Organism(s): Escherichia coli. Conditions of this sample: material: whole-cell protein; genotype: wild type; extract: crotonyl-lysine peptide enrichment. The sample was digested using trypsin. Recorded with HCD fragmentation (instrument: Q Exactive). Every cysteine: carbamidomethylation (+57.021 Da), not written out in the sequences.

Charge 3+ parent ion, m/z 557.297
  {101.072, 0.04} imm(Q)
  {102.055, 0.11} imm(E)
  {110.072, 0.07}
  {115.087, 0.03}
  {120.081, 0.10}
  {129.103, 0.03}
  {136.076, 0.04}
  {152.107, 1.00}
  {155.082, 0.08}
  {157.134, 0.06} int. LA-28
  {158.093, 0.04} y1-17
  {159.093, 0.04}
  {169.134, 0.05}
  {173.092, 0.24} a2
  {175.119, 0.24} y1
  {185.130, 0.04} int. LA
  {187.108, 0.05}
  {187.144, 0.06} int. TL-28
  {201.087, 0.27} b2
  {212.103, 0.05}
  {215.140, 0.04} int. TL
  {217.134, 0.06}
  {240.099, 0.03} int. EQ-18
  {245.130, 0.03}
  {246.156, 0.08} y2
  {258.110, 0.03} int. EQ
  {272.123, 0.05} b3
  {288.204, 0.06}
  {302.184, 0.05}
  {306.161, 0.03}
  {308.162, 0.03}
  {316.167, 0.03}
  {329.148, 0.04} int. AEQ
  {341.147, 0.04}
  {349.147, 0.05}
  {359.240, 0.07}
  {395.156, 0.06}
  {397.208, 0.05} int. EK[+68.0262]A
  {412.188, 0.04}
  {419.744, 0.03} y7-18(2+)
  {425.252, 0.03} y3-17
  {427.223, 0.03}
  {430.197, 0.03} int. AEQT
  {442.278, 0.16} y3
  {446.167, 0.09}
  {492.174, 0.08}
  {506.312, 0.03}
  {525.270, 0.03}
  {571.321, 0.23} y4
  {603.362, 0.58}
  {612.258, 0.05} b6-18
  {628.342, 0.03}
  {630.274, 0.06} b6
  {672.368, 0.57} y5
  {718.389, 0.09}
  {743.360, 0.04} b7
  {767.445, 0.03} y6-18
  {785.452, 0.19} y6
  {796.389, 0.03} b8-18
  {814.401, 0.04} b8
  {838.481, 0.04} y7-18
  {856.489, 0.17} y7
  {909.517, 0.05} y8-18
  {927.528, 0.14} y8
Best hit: AEAEQTLAALTEK[+68.0262]AR, 0.99
Elemental formula: C71H120N20O26 | Theoretical neutral mass: 1668.8683 Da | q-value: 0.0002 | Source protein: UPF0381 protein YfcZ (yfcZ, P0AD33) | Protein positions: 38-52 | Species: Escherichia coli | Precursor neutral mass: 1668.869 Da | Order not shown by the fragments: A1-E2, E4-T6